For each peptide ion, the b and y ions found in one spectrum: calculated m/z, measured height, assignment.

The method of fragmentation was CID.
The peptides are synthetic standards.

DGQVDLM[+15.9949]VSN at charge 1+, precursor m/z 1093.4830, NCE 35
400.183|2 [b_4]
466.197|7 [y_4]
515.210|1 [b_5]
579.281|4 [y_5]
628.294|11 [b_6]
694.308|7 [y_6]
775.329|43 [b_7]
793.376|7 [y_7]
874.398|100 [b_8]
921.435|2 [y_8]
961.430|54 [b_9]
978.456|2 [y_9]

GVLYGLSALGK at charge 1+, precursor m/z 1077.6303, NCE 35
317.218|6 [y_3]
388.255|35 [y_4]
433.245|4 [b_4]
475.287|82 [y_5]
490.266|11 [b_5]
588.372|25 [y_6]
603.350|34 [b_6]
645.393|80 [y_7]
690.382|20 [b_7]
761.419|83 [b_8]
808.456|100 [y_8]
874.503|73 [b_9]
921.540|86 [y_9]
931.525|27 [b_10]
1020.609|3 [y_10]

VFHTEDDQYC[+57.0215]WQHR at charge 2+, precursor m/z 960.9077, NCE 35
312.178|5 [y_2]
384.203|13 [b_3]
422.677|2 [b_7^2]
440.236|9 [y_3]
485.251|6 [b_4]
486.707|2 [b_8^2]
596.751|6 [y_8^2]
614.293|6 [b_5]
626.316|16 [y_4]
718.786|3 [y_10^2]
729.320|20 [b_6]
769.310|15 [y_11^2]
786.346|27 [y_5]
837.839|100 [y_12^2]
844.347|31 [b_7]
873.852|1 [b_13^2]
911.374|15 [y_13^2]
949.410|14 [y_6]
972.406|6 [b_8]
1077.468|52 [y_7]
1135.469|15 [b_9]
1192.495|39 [y_8]
1295.500|9 [b_10]
1307.522|26 [y_9]
1436.565|21 [y_10]
1481.579|7 [b_11]
1537.612|28 [y_11]
1609.638|9 [b_12]
1674.671|2 [y_12]
1746.697|8 [b_13]

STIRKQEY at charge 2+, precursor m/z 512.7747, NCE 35
182.081|21 [y_1]
189.087|6 [b_2]
284.142|4 [y_4^2]
293.687|6 [b_5^2]
302.171|2 [b_3]
311.124|6 [y_2]
357.716|28 [b_6^2]
362.193|1 [y_5^2]
418.735|10 [y_6^2]
422.238|100 [b_7^2]
439.182|13 [y_3]
458.272|12 [b_4]
469.259|7 [y_7^2]
567.277|5 [y_4]
586.367|24 [b_5]
714.426|28 [b_6]
723.378|6 [y_5]
836.462|9 [y_6]
843.468|10 [b_7]